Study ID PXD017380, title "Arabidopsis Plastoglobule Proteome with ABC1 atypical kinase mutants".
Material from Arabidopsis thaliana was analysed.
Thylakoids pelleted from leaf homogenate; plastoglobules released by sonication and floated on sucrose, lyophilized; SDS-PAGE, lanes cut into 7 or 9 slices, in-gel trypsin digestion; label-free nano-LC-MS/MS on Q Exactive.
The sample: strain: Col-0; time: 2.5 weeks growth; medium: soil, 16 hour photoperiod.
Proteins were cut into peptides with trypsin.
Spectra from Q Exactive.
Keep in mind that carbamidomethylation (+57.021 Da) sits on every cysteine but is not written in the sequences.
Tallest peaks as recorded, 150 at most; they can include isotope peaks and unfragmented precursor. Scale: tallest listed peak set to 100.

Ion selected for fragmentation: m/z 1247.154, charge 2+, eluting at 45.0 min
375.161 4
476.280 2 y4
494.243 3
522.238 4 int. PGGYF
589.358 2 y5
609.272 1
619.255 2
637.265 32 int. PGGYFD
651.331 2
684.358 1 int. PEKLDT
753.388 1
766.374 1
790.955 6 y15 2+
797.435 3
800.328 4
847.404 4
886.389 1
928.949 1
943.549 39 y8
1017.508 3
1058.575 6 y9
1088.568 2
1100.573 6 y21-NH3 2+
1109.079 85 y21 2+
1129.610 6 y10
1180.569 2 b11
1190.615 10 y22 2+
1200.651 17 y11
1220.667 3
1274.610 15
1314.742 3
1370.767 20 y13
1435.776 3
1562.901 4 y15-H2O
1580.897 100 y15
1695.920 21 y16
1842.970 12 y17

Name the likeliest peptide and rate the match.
{"IYPGGYFDPLGLAADPEKLDTLK": "high, 99%"}

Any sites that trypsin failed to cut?
Yes; the enzyme missed 1, after K18.

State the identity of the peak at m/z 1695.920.
Ion y16 is the peak at m/z 1695.920: the last 16 residues (DPLGLAADPEKLDTLK), charge 1+.